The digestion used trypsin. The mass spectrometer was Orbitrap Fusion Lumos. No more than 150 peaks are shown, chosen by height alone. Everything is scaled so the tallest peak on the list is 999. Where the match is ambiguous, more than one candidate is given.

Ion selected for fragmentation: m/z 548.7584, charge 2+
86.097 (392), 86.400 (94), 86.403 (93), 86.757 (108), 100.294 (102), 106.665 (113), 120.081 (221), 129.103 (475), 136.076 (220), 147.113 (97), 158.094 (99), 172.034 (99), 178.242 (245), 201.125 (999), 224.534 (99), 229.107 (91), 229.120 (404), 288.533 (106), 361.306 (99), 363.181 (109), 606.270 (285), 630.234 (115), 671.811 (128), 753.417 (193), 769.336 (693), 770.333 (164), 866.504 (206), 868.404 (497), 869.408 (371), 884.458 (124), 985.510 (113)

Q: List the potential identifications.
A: DIVYNEGMR (prob. 98%)

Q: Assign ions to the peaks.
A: 201.125 a(2), 769.336 y(6), 868.404 y(7), 229.120 b(2), 86.097 L/I immonium, 869.408 y(7) 13C, 606.270 y(5), 136.076 Y immonium, 770.333 y(6) 13C, 363.181 y(3), 158.094 y(1)-NH3

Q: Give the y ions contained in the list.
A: y3, y5, y6 and y7.